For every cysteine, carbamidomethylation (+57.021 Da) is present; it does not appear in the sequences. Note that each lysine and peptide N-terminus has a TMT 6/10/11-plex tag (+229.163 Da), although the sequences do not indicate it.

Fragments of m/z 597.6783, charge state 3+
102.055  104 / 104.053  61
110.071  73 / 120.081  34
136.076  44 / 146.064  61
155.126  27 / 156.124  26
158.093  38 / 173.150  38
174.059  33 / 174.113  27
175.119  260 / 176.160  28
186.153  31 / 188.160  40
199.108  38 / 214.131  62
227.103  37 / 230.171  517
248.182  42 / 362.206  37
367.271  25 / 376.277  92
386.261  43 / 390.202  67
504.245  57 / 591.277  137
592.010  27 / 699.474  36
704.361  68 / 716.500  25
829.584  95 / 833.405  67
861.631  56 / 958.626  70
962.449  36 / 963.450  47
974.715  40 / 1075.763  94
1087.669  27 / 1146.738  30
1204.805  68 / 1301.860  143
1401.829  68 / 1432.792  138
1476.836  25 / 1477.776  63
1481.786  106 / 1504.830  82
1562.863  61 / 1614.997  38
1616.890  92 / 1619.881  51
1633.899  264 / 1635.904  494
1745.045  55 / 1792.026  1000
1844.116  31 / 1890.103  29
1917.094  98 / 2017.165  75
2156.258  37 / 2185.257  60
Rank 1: CNSLEEIKALR
Assignment confidence: high, 99%
PTMs: only the fixed ones
Theoretical neutral mass: 1790.0126 Da
Precursor mass error: +0.3 ppm
Share of listed intensity explained: 32%
Observed mass: 1790.013 Da
Peak annotations:
  175.12 y1
  716.50 y4
  829.58 y5
  958.63 y6
  1087.67 y7
  1401.83 y10
  390.20 b1
  504.25 b2
  591.28 b3
  704.36 b4
  833.41 b5
  962.45 b6
  1432.79 b8
  158.09 y1-NH3
  699.47 y4-NH3
  362.21 a1
  592.01 p-NH3 3+
  102.06 immonium E
  230.17 whole tag

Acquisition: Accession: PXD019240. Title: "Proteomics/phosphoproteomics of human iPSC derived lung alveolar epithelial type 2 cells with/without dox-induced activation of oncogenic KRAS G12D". Sample organism: Homo sapiens. Sample conditions: strain: iPSC line with NKX2-1 GFP and SFTPC tdTomato reporters; material: iPSC-derived alveolar epithelial type 2 cells; genotype: doxycycline-inducible KRAS G12D in AAVS1; extract: whole proteome; tmt mix: doxycycline vs vehicle. Cleavage enzyme: trypsin. Source instrument: Q Exactive HF-X. Multiply charged fragments may be listed at their singly charged m/z, since the data were charge-deconvoluted.